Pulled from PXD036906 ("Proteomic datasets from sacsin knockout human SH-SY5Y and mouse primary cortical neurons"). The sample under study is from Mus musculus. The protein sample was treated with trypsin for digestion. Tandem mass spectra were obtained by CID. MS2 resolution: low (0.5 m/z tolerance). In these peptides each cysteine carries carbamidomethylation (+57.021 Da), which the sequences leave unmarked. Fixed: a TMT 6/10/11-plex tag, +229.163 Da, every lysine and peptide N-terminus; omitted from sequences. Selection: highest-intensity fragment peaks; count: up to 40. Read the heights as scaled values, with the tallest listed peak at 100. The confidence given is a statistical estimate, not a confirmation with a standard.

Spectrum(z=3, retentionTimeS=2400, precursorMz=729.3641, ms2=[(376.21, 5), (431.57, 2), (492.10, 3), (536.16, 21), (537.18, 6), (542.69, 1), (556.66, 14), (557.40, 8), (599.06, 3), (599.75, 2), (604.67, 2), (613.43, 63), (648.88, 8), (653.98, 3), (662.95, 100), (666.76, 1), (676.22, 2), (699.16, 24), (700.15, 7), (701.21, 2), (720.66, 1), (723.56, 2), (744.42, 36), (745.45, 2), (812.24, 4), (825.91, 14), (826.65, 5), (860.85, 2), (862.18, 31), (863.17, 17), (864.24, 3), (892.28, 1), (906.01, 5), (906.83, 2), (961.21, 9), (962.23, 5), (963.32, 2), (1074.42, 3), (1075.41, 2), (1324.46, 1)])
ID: AEHCQQELVYYCK, confident, 99%
Chemical formula: C90[13C]8H150N22[15N]2O28S2
Bonds covered: 7 of 12
Protein match: Contactin-associated protein-like 4 (Cntnap4, Q99P47)
Protein positions: 675-687
Species: Mus musculus
Annotation:
  376.21 y1
  492.10 b6^2+
  536.16 y2
  537.18 y2 isotope
  556.66 b7^2+
  613.43 b8^2+
  662.95 b9^2+
  699.16 y3
  700.15 y3 isotope
  744.42 b10^2+
  825.91 b11^2+
  862.18 y4
  863.17 y4 isotope
  906.01 b12^2+
  961.21 y5
  962.23 y5 isotope
  1074.42 y6
  1075.41 y6 isotope
  1324.46 b9